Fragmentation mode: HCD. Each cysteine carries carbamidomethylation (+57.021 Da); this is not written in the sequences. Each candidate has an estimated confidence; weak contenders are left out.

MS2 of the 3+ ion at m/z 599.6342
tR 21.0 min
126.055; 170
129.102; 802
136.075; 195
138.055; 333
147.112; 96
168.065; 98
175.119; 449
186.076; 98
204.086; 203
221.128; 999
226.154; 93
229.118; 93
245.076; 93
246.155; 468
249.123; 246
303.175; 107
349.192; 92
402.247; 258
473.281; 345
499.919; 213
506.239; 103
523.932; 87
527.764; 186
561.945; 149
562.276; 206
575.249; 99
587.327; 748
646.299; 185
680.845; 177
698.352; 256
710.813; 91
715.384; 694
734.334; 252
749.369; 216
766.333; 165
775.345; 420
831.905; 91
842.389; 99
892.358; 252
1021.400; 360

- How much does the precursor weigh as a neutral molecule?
  Take the m/z, subtract 1.00728, multiply what remains by 3, and you get 1795.881 Da.

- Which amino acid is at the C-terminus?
  That is arginine (R).

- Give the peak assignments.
  175.119 y1 +R; 303.175 y2 +Q; 402.247 y3 +V; 473.281 y4 +A; 587.327 y5 +N; 715.384 y6 +Q; 680.845 y12++; 749.369 y13++ +H; 499.919 y13+++; 842.389 y15++ +N[+0.9840]A; 229.118 b2 +LN[+0.9840]; 698.352 y6-NH3; 506.239 b5-H2O

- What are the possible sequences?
  LN[+0.9840]AHSSKDEVQNAVQR (high)